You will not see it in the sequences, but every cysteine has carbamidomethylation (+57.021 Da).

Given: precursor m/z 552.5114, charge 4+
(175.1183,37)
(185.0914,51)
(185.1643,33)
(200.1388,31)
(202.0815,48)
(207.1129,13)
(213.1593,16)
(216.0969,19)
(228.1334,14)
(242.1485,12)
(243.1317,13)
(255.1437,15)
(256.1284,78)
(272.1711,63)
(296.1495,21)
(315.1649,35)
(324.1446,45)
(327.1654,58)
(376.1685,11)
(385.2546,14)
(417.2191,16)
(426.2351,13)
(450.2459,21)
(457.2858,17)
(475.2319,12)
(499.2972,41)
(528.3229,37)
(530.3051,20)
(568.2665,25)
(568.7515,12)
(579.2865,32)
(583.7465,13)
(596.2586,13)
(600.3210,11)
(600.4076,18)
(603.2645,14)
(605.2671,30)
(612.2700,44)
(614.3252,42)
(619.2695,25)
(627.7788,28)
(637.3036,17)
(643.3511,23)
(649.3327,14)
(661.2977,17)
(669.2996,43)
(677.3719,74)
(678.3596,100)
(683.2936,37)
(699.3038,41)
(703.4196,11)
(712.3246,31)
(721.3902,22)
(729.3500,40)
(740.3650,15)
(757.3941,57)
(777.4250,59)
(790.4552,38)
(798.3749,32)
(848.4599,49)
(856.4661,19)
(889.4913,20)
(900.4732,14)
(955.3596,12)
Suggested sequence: not identified

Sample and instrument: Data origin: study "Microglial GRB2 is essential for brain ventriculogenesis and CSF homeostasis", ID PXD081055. The biological source of the sample is Mus musculus. The digesting enzyme was trypsin. Instrument used: Q Exactive Plus. Fragmentation used: HCD.